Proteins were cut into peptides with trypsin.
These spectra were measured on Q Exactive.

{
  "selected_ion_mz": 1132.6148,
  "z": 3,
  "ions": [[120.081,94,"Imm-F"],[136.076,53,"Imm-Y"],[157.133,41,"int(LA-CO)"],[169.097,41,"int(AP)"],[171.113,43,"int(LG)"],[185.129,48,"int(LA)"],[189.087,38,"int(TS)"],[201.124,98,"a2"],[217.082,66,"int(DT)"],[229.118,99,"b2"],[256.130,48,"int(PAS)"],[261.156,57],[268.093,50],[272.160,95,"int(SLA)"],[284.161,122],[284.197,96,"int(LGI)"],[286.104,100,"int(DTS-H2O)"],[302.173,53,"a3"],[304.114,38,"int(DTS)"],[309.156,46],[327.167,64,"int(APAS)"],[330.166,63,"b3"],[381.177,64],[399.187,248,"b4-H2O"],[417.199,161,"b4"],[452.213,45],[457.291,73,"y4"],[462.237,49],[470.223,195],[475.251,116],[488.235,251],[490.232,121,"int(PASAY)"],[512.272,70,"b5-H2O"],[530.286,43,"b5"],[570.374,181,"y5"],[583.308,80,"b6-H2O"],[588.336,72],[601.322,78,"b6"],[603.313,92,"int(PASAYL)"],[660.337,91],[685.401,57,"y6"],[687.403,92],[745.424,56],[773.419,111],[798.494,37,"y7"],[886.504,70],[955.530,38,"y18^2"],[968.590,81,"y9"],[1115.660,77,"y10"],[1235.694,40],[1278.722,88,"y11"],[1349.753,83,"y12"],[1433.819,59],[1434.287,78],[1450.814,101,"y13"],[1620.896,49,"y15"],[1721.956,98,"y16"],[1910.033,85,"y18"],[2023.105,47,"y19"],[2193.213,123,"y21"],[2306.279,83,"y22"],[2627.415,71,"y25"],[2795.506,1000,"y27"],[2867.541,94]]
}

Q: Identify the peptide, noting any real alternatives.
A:
1. IDTSLAPASAYLGILGMTGLTAYFGLLDIGRPK: secure, 99%

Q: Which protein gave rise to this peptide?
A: Putative NADP-dependent oxidoreductase YfmJ (yfmJ, O34812), residues 112 to 144.